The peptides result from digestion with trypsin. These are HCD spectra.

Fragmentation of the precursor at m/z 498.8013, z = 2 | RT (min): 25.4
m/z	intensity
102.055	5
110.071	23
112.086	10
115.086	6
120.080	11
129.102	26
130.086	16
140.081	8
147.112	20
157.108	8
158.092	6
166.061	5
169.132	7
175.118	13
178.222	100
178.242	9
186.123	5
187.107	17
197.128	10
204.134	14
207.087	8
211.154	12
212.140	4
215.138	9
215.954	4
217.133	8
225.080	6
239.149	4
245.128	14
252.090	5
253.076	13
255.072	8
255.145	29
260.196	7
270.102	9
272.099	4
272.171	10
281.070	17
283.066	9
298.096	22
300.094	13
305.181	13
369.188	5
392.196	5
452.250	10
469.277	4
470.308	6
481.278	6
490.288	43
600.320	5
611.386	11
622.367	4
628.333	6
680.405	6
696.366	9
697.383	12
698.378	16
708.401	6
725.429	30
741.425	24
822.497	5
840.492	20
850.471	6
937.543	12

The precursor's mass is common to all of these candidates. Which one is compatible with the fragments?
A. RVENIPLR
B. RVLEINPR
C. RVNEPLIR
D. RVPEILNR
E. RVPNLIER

The answer is B. Count the b and y ions that match: 4 for A, 7 for B, 4 for C, 4 for D and 4 for E.

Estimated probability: 99%
Peaks accounted for: 175.118 y1; 272.171 y2; 628.333 y5; 741.425 y6; 840.492 y7; 611.386 b5; 725.429 b6; 157.108 y1-H2O; 158.092 y1-NH3; 255.145 y2-NH3; 369.188 y3-NH3; 239.149 b2-NH3; 481.278 b4-NH3; 708.401 b6-NH3; 490.288 prec-NH3²⁺; 102.055 Imm-E; 112.086 Imm-R-NH3